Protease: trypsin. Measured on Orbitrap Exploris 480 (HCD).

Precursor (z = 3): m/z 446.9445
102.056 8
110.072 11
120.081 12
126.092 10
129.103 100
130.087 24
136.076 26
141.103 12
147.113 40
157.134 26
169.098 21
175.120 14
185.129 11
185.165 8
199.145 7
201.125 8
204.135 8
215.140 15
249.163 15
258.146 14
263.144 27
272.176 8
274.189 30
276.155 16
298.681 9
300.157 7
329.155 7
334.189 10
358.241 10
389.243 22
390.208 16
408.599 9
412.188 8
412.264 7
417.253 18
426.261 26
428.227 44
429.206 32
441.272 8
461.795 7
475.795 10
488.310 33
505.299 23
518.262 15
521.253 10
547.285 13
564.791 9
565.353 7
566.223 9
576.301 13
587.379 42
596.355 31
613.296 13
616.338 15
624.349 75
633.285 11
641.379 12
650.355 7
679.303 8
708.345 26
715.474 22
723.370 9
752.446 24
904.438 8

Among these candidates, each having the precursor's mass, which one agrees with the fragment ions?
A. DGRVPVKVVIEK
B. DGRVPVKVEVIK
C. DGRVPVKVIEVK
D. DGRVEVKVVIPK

Option: A; peptide: DGRVPVKVVIEK.

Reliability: 99%
Interpreted peaks: 102.056 immonium E | 129.103 y1-18 | 130.087 y1-17 | 147.113 y1 | 258.146 y2-18 | 263.144 b5^2+ | 276.155 y2 | 329.155 b3 | 358.241 y6^2+ | 389.243 y3 | 408.599 y11^3+ | 417.253 b8-18^2+ | 426.261 b8^2+ | 428.227 b4 | 441.272 precursor-17^3+ | 475.795 b9^2+ | 488.310 y4 | 587.379 y5 | 596.355 a6 | 624.349 b6 | 715.474 y6 | 752.446 b7